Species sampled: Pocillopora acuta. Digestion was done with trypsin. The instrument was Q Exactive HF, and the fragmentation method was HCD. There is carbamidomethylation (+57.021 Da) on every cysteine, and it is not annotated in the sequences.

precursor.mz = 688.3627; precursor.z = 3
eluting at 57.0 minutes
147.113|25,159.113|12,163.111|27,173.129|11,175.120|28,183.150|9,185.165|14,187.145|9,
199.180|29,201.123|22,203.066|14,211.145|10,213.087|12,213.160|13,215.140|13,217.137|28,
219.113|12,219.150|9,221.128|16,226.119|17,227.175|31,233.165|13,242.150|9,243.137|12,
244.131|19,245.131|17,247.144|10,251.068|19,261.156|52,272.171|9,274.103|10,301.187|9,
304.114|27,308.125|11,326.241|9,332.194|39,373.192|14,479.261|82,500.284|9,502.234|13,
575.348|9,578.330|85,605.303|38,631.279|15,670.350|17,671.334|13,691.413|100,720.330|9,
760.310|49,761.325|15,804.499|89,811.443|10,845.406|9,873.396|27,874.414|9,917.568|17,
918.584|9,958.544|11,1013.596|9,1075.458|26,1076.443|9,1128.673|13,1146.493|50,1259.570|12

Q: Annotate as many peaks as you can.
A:
m/z 147.113: y1
m/z 261.156: y2
m/z 332.194: y3
m/z 479.261: y4
m/z 578.330: y5
m/z 691.413: y6
m/z 804.499: y7
m/z 917.568: y8
m/z 245.131: b2
m/z 373.192: b3
m/z 502.234: b4
m/z 631.279: b5
m/z 760.310: b6
m/z 873.396: b7
m/z 1075.458: b9
m/z 1146.493: b10
m/z 1259.570: b11
m/z 244.131: y2-NH3
m/z 217.137: a2
m/z 845.406: a7
m/z 173.129: int. LS-CO
m/z 185.165: int. LV-CO
m/z 199.180: int. IL-CO
m/z 201.123: int. LS
m/z 203.066: int. SD
m/z 213.160: int. LV
m/z 219.113: int. FA
m/z 219.150: int. VF-CO
m/z 227.175: int. IL
m/z 242.150: int. LQ
m/z 247.144: int. VF
m/z 274.103: int. SDA
m/z 326.241: int. LLV

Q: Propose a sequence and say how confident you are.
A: MLQEEELSDAILLVFANK 0.99

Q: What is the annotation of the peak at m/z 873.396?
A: The peak at m/z 873.396 comes from b7, that is, the first 7 residues (MLQEEEL), charge 1+.

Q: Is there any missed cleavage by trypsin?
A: No missed cleavages.

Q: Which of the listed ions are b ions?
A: b2, b3, b4, b5, b6, b7, b9, b10 and b11.

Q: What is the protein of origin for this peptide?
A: ADP-ribosylation factor (PMEA_00018771, A0AAU9X7W9, Pocillopora meandrina), residues 110 to 127.